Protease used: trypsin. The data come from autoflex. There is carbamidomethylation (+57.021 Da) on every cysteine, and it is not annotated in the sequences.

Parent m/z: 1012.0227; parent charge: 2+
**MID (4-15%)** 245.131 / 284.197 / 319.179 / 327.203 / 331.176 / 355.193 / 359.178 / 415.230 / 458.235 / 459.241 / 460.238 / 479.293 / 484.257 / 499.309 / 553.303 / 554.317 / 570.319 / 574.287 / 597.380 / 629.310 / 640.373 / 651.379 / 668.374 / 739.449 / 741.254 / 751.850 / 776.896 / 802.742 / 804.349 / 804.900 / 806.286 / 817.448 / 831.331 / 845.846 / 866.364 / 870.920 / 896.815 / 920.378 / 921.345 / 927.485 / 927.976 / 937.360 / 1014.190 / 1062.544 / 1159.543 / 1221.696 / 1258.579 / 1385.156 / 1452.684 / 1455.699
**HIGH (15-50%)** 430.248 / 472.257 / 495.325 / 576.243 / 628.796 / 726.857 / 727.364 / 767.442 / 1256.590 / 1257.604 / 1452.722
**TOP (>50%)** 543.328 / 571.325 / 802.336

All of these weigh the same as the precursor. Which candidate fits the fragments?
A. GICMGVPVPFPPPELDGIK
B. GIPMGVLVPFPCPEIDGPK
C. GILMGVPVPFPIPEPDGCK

It is C, GILMGVPVPFPIPEPDGCK. How many b and y ions does each candidate match? 0 for A, 5 for B and 15 for C.

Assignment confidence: confident
Peak annotations:
| m/z | ion |
|---|---|
| 245.131 | internal LM |
| 284.197 | b3 |
| 415.230 | b4 |
| 472.257 | b5 |
| 543.328 | a6 |
| 553.303 | b6-H2O |
| 571.325 | b6 |
| 576.243 | y5 |
| 628.796 | y11++ |
| 651.379 | internal PVPFPI |
| 668.374 | b7 |
| 726.857 | y13++ |
| 727.364 | y13++ iso1 |
| 739.449 | a8 |
| 767.442 | b8 |
| 802.336 | y7 |
| 804.900 | y15++ |
| 1159.543 | y10 |
| 1221.696 | b12 |
| 1256.590 | y11 |
| 1452.722 | y13 |